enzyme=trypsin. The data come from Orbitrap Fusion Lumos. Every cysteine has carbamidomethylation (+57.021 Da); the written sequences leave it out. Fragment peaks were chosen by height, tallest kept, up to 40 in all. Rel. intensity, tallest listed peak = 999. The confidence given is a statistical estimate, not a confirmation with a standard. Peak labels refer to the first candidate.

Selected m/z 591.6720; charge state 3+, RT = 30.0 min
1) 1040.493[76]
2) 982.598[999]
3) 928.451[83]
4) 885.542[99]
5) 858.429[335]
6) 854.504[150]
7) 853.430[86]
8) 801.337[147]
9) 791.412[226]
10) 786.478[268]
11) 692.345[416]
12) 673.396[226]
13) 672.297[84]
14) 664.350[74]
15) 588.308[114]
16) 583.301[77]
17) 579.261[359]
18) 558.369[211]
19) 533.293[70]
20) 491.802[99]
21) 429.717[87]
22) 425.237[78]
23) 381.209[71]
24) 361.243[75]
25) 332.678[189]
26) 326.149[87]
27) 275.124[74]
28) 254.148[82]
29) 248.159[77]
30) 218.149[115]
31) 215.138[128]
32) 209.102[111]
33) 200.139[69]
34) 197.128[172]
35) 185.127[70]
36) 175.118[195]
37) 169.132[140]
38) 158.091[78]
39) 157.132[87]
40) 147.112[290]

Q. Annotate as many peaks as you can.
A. y1 = 147.112, internal-AL-CO = 157.132, internal-VP-CO = 169.132, internal-AL = 185.127, internal-VP = 197.128, y3-NH3^2 = 200.139, b2 = 209.102, internal-PVID = 425.237, y9^2 = 491.802, y5 = 558.369, b5 = 579.261, a6 = 664.350, y6 = 673.396, b6 = 692.345, y7 = 786.478, b7 = 791.412, y8 = 885.542, y9 = 982.598

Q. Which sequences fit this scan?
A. AHQQNIVPVIDAALRK, probability 99%

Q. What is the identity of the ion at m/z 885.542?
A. At m/z 885.542 the ion is y8, which denotes the last 8 residues (VIDAALRK), charge 1+.